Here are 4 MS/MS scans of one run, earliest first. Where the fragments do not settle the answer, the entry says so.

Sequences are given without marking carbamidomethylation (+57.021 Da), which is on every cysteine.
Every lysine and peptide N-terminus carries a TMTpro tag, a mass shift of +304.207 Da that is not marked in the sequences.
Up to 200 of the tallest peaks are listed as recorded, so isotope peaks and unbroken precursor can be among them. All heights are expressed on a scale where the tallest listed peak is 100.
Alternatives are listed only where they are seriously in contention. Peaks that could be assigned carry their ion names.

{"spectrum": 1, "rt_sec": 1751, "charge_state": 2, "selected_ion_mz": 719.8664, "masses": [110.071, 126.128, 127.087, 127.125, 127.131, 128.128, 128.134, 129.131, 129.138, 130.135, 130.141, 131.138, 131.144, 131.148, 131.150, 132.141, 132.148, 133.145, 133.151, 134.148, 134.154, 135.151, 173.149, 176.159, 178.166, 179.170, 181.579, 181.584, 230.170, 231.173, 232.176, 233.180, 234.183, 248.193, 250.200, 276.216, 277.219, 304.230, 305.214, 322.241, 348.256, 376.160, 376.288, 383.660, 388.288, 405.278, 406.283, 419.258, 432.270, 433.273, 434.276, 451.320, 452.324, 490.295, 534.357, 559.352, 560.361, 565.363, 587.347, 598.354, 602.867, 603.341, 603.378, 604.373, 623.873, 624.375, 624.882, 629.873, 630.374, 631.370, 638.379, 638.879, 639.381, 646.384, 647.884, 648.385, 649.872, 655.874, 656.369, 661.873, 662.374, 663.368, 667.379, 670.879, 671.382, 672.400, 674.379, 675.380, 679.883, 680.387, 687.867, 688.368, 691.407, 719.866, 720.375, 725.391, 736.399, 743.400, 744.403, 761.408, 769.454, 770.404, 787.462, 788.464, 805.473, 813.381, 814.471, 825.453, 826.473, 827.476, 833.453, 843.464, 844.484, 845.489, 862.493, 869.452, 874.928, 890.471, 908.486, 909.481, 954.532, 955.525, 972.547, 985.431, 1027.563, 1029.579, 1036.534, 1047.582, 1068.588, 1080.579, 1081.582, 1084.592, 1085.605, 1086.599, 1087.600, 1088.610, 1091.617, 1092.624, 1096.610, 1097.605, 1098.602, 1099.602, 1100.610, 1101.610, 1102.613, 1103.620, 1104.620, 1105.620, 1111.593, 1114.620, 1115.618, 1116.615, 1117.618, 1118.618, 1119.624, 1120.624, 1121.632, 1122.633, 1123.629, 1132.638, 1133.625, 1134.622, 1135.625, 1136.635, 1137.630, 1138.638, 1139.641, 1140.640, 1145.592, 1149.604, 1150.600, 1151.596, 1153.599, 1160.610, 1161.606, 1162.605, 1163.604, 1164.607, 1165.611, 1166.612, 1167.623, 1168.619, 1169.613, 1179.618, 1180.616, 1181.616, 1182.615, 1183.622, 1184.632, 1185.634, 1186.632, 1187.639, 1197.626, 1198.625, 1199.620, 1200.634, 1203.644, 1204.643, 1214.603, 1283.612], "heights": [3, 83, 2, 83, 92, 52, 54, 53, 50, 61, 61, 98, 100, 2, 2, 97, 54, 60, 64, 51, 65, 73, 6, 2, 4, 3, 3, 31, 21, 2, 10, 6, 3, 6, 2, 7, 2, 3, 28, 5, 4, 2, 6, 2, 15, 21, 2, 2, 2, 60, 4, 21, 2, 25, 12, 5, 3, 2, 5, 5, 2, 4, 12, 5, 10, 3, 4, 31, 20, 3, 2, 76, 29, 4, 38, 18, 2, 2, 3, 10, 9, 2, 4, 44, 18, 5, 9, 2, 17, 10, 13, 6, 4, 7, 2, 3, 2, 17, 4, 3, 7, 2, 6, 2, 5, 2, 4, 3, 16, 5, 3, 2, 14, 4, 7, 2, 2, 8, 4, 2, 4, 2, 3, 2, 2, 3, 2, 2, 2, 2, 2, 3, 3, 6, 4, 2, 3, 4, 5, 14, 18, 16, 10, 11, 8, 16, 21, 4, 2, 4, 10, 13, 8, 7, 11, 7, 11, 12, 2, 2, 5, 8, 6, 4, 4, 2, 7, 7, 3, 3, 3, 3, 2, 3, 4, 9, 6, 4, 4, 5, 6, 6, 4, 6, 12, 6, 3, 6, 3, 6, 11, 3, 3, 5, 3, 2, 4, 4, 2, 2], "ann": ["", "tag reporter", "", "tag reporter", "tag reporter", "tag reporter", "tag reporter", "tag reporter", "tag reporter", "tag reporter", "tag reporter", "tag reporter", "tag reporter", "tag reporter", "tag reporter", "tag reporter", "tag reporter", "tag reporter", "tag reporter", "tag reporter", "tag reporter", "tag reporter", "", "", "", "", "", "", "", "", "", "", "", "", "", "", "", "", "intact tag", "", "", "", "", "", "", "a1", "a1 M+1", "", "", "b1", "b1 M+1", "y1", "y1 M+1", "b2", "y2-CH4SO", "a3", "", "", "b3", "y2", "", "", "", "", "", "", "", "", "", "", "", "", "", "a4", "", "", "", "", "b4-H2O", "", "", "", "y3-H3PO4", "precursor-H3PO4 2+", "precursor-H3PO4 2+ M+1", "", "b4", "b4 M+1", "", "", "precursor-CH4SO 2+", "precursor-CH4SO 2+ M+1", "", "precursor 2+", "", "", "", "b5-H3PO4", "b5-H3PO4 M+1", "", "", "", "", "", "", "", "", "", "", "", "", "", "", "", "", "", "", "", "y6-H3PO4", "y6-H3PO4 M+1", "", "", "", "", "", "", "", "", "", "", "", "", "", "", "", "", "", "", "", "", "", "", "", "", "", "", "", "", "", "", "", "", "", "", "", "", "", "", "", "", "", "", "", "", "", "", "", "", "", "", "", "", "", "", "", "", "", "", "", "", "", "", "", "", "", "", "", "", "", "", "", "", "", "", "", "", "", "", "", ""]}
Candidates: {"QGPSS[+79.9663]M[+15.9949]K": "95%"}
Formula: C45[13C]14H102N11[15N]4O21PS
Calculated mass: 1437.7184 Da
Precursor error: -0.1 ppm

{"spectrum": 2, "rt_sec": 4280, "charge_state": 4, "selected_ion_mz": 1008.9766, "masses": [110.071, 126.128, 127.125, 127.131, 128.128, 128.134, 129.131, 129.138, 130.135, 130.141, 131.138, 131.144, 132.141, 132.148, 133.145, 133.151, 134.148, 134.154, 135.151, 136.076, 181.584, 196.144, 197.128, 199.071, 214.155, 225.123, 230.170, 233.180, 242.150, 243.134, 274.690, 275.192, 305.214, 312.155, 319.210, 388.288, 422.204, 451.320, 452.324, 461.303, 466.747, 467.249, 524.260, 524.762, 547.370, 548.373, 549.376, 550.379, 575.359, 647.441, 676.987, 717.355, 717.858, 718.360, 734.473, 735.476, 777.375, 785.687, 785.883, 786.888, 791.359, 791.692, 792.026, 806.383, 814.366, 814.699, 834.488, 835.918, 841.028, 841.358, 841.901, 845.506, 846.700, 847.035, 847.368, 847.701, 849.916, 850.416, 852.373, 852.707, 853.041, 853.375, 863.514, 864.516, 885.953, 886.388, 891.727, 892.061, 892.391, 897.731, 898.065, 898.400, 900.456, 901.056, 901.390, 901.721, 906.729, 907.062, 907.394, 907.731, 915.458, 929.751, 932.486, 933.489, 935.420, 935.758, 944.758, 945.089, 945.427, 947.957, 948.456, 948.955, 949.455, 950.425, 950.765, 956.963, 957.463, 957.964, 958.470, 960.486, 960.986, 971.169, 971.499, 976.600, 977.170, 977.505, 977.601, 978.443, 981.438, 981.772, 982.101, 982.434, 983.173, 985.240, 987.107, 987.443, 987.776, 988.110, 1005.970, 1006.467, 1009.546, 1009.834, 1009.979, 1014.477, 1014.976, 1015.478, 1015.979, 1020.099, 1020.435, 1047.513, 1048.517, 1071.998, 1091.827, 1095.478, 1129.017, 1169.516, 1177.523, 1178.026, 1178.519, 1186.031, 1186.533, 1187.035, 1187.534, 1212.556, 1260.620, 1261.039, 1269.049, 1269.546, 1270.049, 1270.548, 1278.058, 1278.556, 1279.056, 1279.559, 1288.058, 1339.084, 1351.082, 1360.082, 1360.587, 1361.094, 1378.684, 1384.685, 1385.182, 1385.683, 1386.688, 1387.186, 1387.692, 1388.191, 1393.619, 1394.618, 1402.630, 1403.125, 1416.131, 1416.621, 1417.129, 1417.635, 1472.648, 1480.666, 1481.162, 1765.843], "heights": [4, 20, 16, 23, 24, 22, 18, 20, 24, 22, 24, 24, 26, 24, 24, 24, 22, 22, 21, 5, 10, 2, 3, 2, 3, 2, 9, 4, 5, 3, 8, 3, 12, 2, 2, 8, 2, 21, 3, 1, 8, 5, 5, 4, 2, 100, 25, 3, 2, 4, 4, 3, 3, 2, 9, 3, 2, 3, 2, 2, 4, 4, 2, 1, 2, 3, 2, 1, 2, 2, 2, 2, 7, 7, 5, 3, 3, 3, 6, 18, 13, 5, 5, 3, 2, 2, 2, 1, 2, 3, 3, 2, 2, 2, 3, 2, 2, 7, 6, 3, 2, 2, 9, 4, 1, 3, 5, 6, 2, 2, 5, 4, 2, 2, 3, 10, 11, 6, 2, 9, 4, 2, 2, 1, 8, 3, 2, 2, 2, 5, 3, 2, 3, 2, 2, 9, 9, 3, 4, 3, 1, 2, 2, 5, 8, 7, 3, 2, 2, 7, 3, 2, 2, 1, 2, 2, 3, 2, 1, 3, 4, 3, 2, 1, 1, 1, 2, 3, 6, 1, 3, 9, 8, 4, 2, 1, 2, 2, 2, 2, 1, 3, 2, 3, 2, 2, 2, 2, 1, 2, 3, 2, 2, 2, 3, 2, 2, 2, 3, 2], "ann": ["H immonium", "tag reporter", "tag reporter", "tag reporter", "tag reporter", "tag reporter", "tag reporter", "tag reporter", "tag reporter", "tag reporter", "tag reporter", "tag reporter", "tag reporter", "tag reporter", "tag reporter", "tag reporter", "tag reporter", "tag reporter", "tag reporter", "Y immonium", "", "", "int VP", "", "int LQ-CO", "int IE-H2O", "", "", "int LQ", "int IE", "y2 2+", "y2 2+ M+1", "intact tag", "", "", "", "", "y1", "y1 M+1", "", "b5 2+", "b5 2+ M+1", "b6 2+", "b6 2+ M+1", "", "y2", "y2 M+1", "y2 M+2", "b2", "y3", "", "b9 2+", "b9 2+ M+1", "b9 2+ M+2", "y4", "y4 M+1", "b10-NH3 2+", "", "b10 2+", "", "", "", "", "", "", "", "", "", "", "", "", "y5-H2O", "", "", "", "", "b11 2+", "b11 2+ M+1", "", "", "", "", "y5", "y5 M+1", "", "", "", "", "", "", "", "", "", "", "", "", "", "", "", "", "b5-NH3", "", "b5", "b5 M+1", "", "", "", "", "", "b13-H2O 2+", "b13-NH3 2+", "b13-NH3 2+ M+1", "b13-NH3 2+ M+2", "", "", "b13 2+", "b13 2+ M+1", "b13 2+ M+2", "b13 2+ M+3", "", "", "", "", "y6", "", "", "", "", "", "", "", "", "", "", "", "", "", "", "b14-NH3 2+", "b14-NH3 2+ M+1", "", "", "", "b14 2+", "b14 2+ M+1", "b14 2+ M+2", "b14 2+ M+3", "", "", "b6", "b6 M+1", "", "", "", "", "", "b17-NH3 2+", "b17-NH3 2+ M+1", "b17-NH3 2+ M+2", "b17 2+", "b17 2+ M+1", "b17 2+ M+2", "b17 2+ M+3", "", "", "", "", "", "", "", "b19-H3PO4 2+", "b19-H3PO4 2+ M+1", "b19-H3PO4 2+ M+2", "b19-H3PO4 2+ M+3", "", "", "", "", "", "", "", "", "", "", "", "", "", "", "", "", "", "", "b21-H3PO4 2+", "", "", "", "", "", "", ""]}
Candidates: {"NRNQDDRTEHQVDDNNDS[+79.9663]DYLQIESVPK": "95%"}
Formula: C151[13C]14H261N46[15N]4O65P
Calculated mass: 4031.8744 Da
Precursor error: +0.7 ppm

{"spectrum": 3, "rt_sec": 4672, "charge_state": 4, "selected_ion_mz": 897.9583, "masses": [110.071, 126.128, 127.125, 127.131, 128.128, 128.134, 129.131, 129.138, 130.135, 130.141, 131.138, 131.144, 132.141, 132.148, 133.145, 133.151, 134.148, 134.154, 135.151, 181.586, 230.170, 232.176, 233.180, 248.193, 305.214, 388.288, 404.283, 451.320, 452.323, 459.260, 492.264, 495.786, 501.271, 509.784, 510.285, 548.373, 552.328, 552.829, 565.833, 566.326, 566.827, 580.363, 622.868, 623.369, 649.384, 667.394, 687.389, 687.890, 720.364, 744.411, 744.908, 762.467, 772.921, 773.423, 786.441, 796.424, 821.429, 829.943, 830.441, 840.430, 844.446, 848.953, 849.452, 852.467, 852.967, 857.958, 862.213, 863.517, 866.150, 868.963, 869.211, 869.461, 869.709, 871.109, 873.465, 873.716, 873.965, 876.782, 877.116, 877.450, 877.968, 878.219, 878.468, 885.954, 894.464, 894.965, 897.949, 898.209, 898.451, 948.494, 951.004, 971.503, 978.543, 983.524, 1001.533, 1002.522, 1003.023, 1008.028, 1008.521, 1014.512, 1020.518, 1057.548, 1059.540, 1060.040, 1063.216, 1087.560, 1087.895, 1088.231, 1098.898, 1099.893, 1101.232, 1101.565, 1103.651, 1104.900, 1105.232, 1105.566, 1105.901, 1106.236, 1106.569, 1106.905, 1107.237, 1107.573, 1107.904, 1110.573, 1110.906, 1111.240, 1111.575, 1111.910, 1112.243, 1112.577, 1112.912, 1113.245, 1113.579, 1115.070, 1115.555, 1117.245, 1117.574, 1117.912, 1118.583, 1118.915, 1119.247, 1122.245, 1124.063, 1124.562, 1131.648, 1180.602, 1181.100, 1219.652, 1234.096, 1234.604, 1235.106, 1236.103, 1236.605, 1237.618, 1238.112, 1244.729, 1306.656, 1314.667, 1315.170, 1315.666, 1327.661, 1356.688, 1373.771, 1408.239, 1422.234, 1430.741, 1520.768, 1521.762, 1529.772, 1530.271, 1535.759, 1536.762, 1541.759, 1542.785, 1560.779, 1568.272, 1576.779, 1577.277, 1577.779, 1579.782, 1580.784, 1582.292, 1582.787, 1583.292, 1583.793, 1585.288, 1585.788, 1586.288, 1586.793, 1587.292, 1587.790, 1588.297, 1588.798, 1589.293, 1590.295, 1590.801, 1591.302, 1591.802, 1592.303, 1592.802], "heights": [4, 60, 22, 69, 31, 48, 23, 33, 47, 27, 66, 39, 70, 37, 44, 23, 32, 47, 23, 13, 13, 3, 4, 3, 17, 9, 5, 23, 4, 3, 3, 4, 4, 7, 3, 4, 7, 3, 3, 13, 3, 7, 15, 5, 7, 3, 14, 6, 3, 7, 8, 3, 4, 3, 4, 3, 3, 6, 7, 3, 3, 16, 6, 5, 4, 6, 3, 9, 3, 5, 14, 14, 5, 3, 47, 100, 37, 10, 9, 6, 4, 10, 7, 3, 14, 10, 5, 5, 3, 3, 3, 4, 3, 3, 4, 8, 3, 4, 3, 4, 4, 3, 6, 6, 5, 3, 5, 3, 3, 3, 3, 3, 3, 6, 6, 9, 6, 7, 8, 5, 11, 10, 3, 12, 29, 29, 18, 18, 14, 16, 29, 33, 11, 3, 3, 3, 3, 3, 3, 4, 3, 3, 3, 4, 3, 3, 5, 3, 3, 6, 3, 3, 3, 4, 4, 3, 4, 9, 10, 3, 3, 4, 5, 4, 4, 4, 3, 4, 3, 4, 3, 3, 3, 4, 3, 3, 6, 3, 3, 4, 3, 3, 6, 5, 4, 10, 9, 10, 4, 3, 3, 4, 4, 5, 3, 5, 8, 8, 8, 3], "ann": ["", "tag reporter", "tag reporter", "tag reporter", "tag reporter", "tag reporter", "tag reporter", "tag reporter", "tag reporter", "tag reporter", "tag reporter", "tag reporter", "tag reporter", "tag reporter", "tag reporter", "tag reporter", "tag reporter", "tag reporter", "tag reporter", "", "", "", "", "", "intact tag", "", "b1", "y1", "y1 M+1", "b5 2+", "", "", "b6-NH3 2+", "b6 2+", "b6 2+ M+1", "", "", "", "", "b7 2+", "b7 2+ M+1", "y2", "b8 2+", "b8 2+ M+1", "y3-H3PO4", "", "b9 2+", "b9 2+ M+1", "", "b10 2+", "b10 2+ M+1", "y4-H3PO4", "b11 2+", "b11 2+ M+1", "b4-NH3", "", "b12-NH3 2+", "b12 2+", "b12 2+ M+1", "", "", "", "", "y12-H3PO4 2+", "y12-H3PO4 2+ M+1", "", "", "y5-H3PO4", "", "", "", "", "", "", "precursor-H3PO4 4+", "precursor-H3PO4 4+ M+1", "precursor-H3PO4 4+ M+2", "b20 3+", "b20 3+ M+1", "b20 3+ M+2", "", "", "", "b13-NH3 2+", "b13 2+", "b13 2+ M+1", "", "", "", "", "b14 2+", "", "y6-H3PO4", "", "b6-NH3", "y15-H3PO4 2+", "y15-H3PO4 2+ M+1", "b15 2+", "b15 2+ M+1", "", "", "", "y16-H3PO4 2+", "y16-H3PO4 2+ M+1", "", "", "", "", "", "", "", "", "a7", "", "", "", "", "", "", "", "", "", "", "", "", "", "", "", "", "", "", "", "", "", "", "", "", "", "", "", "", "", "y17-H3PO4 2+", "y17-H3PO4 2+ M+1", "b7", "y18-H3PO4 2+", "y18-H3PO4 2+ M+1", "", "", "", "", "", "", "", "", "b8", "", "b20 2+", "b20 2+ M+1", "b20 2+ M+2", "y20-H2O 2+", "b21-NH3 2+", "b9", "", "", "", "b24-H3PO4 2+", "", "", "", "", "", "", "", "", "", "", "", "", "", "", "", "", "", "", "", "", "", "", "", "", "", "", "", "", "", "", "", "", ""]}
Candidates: {"VNRENTILENGNEINVNREDTIS[+79.9663]EK": "60%", "VNRENTILENGNEINVNREDT[+79.9663]ISEK": "40%"}
The site of the modification is ambiguous.

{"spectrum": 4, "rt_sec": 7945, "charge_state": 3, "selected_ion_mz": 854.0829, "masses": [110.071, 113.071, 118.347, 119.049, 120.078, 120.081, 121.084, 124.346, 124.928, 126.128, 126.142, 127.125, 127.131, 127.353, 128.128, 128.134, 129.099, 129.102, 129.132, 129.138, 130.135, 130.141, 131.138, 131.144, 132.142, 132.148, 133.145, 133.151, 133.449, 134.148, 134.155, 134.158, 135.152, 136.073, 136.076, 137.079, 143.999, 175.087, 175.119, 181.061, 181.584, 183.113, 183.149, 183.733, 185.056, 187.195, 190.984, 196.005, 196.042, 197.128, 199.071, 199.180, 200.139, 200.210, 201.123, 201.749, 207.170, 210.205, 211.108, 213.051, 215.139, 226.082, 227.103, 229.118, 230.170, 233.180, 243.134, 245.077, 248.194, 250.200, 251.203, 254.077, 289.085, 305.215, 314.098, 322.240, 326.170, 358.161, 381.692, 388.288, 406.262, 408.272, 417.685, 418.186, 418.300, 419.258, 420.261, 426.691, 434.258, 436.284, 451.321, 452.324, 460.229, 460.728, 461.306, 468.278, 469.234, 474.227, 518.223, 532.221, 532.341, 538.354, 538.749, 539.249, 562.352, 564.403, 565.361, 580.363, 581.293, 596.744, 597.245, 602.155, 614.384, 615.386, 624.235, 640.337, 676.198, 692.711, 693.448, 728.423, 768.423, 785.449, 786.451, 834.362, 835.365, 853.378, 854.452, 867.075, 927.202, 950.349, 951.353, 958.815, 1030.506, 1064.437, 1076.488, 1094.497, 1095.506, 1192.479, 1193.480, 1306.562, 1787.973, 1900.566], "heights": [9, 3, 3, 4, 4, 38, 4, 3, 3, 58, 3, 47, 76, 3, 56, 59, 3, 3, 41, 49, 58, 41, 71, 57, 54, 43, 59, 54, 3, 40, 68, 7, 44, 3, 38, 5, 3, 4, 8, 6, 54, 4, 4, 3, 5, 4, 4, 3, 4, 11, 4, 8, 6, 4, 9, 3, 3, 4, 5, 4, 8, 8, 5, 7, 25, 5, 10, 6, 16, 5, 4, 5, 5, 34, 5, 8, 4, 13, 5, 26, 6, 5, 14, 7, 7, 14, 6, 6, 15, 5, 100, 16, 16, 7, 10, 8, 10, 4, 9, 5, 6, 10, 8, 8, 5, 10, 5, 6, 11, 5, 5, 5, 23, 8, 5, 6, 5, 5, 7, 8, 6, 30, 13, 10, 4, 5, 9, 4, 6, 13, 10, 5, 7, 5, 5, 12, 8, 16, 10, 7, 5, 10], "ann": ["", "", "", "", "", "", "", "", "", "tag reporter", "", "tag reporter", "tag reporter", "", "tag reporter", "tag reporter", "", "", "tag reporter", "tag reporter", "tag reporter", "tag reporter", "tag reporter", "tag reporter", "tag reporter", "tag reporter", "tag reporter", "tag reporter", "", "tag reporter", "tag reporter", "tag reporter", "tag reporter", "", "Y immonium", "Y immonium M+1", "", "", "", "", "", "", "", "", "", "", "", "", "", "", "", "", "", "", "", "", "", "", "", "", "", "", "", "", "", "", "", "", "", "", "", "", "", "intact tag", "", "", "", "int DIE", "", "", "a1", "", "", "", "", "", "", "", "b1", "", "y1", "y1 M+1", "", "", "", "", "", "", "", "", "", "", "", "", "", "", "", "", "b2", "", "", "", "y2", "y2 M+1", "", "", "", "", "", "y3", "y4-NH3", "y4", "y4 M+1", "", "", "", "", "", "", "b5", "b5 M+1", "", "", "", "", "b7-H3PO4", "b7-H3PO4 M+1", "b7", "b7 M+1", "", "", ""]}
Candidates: {"EM[+15.9949]S[+79.9663]SDIEIIEDIGNYK": "55%", "EM[+15.9949]SS[+79.9663]DIEIIEDIGNYK": "45%"}
The site of the modification is ambiguous.

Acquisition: Taxon: Plasmodium falciparum 3D7. Experimental condition: strain: 3D7; material: schizonts; treatment: compound 2 for 2 h then washout for 15 min; extract: phosphopeptides (SMOAC TiO2 and Fe-NTA), high pH reversed-phase fraction; tmt mix: PKG-GFP control, pkg T695A and pkg T695E lines (rapamycin treated), 3 biological x 2 technical replicates; fraction: 4. The protein sample was treated with trypsin for digestion. How were the spectra acquired? On Orbitrap Eclipse, using HCD.